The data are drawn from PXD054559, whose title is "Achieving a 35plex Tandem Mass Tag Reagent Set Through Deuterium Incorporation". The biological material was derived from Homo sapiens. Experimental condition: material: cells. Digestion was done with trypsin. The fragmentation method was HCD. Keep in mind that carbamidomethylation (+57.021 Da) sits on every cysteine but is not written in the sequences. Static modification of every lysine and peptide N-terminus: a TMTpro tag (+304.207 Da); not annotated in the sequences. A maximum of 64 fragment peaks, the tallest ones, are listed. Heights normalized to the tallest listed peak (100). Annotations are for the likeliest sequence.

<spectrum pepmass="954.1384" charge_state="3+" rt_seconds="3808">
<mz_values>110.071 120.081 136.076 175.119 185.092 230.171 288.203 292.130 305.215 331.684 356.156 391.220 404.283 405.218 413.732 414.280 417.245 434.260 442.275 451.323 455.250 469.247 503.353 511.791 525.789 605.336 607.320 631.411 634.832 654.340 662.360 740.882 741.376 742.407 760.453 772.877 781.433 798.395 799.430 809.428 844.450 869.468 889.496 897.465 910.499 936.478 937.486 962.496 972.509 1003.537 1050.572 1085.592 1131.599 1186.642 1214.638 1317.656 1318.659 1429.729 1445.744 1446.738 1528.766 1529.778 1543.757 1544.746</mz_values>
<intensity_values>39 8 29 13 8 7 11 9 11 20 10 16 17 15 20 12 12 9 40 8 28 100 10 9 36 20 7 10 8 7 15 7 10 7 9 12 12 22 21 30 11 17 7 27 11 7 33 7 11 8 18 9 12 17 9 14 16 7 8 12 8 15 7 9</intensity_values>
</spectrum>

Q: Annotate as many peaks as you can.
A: 175.119 = y1, 288.203 = y2, 417.245 = y3, 844.450 = y7, 972.509 = y8, 1085.592 = y9, 1186.642 = y10, 1445.744 = y12, 404.283 = b1, 503.353 = b2, 631.411 = b3, 760.453 = b4, 889.496 = b5, 1003.537 = b6, 1131.599 = b7, 634.832 = b8²⁺, 1543.757 = b10, 110.071 = imm H, 305.215 = whole tag, 1446.738 = y12+i

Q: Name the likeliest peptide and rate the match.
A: VVQEENQHM(+15.99)QMTIQALQDELR
How sure: 90%

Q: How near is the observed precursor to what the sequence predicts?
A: By calculation the m/z is 954.1466, which means an error of -8.6 ppm.